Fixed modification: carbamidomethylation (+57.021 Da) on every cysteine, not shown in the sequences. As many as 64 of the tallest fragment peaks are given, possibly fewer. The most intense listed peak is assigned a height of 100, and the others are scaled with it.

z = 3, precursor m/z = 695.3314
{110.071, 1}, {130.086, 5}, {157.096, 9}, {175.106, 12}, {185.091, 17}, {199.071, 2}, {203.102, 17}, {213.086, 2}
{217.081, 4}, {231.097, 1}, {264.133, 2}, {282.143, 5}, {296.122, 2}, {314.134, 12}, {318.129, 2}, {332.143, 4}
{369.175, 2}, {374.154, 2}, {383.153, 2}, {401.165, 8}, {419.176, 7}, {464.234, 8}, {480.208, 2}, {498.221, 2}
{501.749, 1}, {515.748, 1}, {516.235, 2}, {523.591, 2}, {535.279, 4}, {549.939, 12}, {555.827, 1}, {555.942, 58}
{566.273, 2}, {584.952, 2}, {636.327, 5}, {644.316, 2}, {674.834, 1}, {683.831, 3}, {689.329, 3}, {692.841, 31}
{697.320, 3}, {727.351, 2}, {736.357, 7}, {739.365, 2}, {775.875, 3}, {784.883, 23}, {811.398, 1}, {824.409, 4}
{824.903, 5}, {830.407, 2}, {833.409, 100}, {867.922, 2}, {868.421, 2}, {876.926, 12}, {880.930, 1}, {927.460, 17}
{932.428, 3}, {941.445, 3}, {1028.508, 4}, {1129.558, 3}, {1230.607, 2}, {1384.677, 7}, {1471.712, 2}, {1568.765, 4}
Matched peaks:
y5: 535.279
y6 +T: 636.327
y8 +GH: 830.407
y9 +P: 927.460
y9^2+: 464.234
y10 +T: 1028.508
y11 +T: 1129.558
y12 +T: 1230.607
y13^2+ +G: 644.316
y14 +P: 1384.677
y14^2+: 692.841
y15 +S: 1471.712
y15^2+: 736.357
y16 +P: 1568.765
y16^2+: 784.883
y17^2+ +P: 833.409
y18^2+ +S: 876.926
y18^3+: 584.952
y19^2+ +E: 941.445
b2 +TT: 203.102
b3 +E: 332.143
b4 +S: 419.176
y14-H2O^2+: 683.831
y15-H2O^2+: 727.351
y16-H2O^2+: 775.875
y17-H2O^2+: 824.409
y17-NH3^2+: 824.903
y18-H2O^2+: 867.922
b2-H2O: 185.091
b3-H2O: 314.134
b4-H2O: 401.165
b5-H2O: 498.221
a2: 175.106
parent-H2O^3+: 689.329
int. ES-H2O: 199.071
int. TE-H2O: 213.086
int. ES: 217.081
int. TE: 231.097
int. SPP-H2O: 264.133
int. SPP: 282.143
int. TES: 318.129
int. SPPS: 369.175
imm H: 110.071
y18-H2O^2+ M+1: 868.421
Shortlist:
- TTESPPSPGTTTPGHTTATSR | secure, 99%
Formula: C85H138N26O35
Theoretical neutral mass: 2082.9818 Da
Matched intensity: 76%
Protein: Mucin-5B (MUC5B, Q9HC84)
Neutral mass: 2082.972 Da
Order not fixed by the main ion series: G14-H15, T17-R21

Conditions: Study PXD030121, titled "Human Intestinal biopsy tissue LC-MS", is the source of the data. The sample was prepared from Homo sapiens. Sample conditions: material: colon biopsy tissue; clinical group: severe ulcerative colitis; treatment: none (no infliximab history). Digestion was done with trypsin. Fragmentation by HCD; spectra measured on Orbitrap Exploris 480.